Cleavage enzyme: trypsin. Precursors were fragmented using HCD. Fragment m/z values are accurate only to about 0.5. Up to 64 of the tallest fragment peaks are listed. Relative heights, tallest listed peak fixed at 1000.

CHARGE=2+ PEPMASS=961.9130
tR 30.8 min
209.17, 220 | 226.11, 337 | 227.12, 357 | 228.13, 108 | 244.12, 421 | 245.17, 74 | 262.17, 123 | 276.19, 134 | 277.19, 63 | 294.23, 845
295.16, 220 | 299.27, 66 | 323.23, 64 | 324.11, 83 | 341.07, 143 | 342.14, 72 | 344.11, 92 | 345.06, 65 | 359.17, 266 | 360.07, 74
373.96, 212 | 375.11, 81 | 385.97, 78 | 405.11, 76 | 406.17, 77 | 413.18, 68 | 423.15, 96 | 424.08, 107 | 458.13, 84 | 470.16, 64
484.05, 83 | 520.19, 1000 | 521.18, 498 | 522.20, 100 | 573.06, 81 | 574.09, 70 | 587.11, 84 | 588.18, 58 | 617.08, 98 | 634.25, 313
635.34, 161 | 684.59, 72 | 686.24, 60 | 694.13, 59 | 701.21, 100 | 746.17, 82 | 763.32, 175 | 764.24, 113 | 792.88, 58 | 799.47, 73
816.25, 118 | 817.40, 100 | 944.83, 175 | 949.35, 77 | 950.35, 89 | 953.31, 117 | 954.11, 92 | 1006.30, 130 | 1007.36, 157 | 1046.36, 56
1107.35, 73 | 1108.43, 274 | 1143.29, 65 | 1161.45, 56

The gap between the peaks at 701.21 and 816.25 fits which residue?
It works out to 115.04, which fits aspartate (D) (residue mass 115.03).

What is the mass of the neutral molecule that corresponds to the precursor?
1921.811 Da. Working: subtract the proton mass 1.00728 from the m/z, then multiply by 2.

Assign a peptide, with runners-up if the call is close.
DKDGGNNDTGWENPEFK (prob. 99%)

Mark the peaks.
226.11	b2-H2O
227.12	b2-NH3
244.12	b2
276.19	y2-H2O
294.23	y2
341.07	b3-H2O
359.17	b3
360.07	b3 iso1
405.11	y3-H2O
406.17	y3-NH3
423.15	y3
520.19	y4
587.11	b6
634.25	y5
635.34	y5 iso1
701.21	b7
763.32	y6
816.25	b8
949.35	y7
1006.30	y8
1107.35	y9
1143.29	b11-NH3

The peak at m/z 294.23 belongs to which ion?
At m/z 294.23: y2, corresponding to the last 2 residues (FK), charge 1+.

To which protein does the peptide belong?
Oligopeptide ABC transporter periplasmic oligopeptide-binding protein OppA (oppA, A0A165B611), residues 462 to 478.